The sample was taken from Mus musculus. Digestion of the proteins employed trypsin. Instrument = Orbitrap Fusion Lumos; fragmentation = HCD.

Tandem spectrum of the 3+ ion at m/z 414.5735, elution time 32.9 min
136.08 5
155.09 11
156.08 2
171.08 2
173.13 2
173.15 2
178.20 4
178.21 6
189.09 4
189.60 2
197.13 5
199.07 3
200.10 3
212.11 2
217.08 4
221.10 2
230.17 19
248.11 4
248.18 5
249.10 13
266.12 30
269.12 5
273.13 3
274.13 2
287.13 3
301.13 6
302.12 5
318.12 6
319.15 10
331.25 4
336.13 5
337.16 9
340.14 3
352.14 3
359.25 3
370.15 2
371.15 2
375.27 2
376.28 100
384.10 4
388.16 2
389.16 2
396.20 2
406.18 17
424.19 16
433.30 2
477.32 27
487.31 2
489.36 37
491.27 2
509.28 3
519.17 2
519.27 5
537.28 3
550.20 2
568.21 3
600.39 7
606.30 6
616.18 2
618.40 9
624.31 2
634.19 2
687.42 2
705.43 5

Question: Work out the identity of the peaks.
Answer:
- 189.09: internal SE-CO
- 199.07: internal SE-H2O
- 200.10: internal QA
- 217.08: internal SE
- 230.17: cleaved tag
- 248.11: b(2)-H2O
- 249.10: b(2)-NH3
- 266.12: b(2)
- 269.12: internal QAS-H2O
- 287.13: internal QAS
- 319.15: b(3)-H2O
- 337.16: b(3)
- 359.25: y(1)-NH3
- 376.28: y(1)
- 396.20: a(4)
- 406.18: b(4)-H2O
- 424.19: b(4)
- 489.36: y(2)
- 509.28: a(5)
- 519.27: b(5)-H2O
- 537.28: b(5)
- 600.39: y(3)-H2O
- 606.30: b(6)-H2O
- 618.40: y(3)
- 624.31: b(6)
- 687.42: y(4)-H2O
- 705.43: y(4)

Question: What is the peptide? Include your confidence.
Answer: HQASISELK(tmt), very strong

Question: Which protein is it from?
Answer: Band 4.1-like protein 2 (Epb41l2, O70318), residues 627 to 635.